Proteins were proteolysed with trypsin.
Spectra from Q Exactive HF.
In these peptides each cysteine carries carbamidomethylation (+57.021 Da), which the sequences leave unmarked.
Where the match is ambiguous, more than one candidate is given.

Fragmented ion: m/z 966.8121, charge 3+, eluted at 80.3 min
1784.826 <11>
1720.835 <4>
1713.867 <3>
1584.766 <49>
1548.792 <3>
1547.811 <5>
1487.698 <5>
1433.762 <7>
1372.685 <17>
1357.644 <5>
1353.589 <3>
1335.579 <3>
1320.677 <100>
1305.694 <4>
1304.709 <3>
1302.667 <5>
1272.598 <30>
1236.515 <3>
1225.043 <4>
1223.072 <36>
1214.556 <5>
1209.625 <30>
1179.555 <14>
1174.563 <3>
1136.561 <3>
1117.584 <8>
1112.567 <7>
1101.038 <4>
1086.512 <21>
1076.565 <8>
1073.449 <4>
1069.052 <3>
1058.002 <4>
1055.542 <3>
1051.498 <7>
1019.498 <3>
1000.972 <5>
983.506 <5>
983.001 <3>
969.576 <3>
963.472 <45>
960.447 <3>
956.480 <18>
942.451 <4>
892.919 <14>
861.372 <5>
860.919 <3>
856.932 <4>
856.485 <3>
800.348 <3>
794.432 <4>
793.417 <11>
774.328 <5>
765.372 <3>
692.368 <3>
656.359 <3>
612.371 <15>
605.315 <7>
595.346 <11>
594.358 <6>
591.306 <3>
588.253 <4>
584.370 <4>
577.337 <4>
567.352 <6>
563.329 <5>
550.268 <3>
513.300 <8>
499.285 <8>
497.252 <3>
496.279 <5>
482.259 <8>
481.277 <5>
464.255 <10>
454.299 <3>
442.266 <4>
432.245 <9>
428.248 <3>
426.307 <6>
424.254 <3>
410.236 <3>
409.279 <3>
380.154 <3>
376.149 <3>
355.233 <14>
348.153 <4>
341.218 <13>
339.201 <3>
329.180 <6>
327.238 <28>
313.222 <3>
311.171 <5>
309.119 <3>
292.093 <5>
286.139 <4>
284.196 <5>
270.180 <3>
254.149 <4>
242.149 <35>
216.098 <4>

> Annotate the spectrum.
464.255 (y4), 563.329 (y5 +V), 692.368 (y6 +E), 793.417 (y7 +T), 956.480 (y8 +Y), 1055.542 (y9 +V), 1112.567 (y10 +G), 1209.625 (y11 +P), 605.315 (y11++), 1372.685 (y12 +Y), 1487.698 (y13 +D), 1584.766 (y14 +P), 856.932 (y15++ +K), 1000.972 (y18++ +GCA), 1058.002 (y19++ +N), 1086.512 (y20++ +G), 1179.555 (y21++ +W), 1223.072 (y22++ +S), 1272.598 (y23++ +V), 1357.644 (y25++ +GI), 242.149 (b3 +LAG), 355.233 (b4 +I), 454.299 (b5 +V), 1214.556 (y22-NH3++), 963.472 (b19-NH3++), 327.238 (a4), 426.307 (a5), 254.149 (int. PGV), 270.180 (int. GIV), 341.218 (int. AGIV), 376.149 (int. PDY)

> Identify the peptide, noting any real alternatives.
LAGIVSWGNGCAKPDYPGVYTEVAAFR
Posterior probability: 99%